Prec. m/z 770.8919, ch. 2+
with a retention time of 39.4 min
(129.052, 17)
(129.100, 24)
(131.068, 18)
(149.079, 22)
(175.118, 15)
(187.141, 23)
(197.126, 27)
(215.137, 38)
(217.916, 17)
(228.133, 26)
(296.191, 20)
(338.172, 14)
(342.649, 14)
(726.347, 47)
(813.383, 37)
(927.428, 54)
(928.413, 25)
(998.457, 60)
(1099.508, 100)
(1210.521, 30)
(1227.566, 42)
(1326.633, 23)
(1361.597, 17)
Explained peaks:
ion	m/z
y1 +R	175.118
y5	726.347
y6 +S	813.383
y7 +N	927.428
y8 +A	998.457
y9 +T	1099.508
y10 +Q	1227.566
y11 +V	1326.633
b2 +LT	215.137
b2-18	197.126
b3-18	296.191
a2	187.141
internal-VQ	228.133
Proposed peptides:
1) LTVQTANSPYQYR, 99%
Elemental formula: C68H105N19O22; Calculated mass: 1539.7682 Da; Explained intensity: 72%; Backbone bonds with an ion: 8 of 12; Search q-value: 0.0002; Neutral mass: 1539.769 Da; Order taken from the database: L1-T2, P9-Y12

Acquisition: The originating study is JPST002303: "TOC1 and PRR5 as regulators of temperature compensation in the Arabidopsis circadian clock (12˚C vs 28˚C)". The specimen is from Arabidopsis thaliana. The peptides come from proteins digested with trypsin. Setup: Orbitrap Exploris 480, HCD.